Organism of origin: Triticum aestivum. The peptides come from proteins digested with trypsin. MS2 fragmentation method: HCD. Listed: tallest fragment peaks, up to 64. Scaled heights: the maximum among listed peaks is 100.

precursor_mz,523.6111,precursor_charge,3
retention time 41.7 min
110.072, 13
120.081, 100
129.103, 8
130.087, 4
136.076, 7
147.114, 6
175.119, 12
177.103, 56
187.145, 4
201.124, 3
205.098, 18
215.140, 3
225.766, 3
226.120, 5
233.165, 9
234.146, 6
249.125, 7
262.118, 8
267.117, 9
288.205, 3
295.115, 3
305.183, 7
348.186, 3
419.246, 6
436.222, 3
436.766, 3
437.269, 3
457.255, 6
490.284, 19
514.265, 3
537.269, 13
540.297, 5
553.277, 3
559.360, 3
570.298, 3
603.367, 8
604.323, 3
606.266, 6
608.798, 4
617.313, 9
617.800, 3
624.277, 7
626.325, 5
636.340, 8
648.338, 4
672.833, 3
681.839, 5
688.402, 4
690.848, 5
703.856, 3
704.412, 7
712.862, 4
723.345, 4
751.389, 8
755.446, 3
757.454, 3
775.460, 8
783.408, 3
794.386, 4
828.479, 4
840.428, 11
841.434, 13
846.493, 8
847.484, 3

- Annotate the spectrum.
  imm(H) 110.072; y1 175.119; b5^2 262.118; y2 288.205; y3 419.246; y4 490.284; y5 603.367; b6-18 606.266; b6 624.277; y6 704.412; b7 723.345; y7-18 757.454; y7 775.460; b8 794.386; y8-18 828.479; y8 846.493

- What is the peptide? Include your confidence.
  1. EGHAQTVAATLAMLR [0.99]

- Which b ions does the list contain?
  b5, b6, b7 and b8.

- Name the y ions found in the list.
  y1, y2, y3, y4, y5, y6, y7 and y8.